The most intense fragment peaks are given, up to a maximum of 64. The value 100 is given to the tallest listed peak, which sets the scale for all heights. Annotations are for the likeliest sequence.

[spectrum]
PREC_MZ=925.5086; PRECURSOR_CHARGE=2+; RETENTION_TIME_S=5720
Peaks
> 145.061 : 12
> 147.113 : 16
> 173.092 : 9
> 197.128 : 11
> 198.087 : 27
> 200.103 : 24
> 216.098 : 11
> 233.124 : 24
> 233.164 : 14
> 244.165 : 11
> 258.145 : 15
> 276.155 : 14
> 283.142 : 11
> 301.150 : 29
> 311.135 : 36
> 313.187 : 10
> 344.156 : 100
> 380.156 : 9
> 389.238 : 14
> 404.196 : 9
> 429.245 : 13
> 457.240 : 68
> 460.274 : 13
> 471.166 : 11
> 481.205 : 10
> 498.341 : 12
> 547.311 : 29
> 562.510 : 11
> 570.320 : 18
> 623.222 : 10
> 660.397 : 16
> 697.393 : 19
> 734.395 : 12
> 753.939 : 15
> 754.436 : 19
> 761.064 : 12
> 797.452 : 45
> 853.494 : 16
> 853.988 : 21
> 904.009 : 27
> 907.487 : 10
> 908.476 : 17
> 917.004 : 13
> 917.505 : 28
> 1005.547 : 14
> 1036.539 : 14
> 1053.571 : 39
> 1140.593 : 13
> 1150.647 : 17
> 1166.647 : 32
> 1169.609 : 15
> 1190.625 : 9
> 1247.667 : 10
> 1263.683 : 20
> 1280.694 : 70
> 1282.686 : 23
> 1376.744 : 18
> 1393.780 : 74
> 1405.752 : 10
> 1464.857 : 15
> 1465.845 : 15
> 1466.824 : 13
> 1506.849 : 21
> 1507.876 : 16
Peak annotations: y_1 +K 147.113, y_2 +E 276.155, y_3 +L 389.238, y_4 +A 460.274, y_5 +S 547.311, y_6 +L 660.397, y_10 1166.647, y_11 +N 1280.694, y_12 +L 1393.780, y_12^2+ 697.393, y_13 +I 1506.849, y_13^2+ 753.939, y_15^2+ +AQ 853.494, b_1 +[+43.0058]-T 145.061, b_2 +A 216.098, b_3 +Q 344.156, b_4 +I 457.240, b_5 +L 570.320, b_7 +NL 797.452, b_9 +QQ 1053.571, b_10 +H 1190.625, y_2-H2O 258.145, y_11-NH3 1263.683, y_12-NH3 1376.744, b_2-H2O 198.087, b_8-H2O 907.487, b_8-NH3 908.476, b_9-NH3 1036.539, a_4 429.245, p-NH3^2+ 917.004, int(AQ) 200.103, int(AQI) 313.187, y_13^2+ isotope 754.436, y_15^2+ isotope 853.988, p-NH3^2+ isotope 917.505
Assignment: [+43.0058]-TAQILNLQQHLSALEK [99%]
Calculated mass: 1849.0058 Da
Error: -1.7 ppm
Share of listed intensity explained: 68%
Cleavages seen: 14 of 15
Species: Homo sapiens
Precursor neutral mass: 1849.003 Da
Order not shown by the fragments: none

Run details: The sample comes from Homo sapiens. Conditions of this sample: strain: NB4; material: cells; medium: RPMI-1640; method: label-free nanoLC-MS/MS, Q Exactive, Top10 HCD. The proteins underwent trypsin digestion. MS/MS fragmentation: HCD.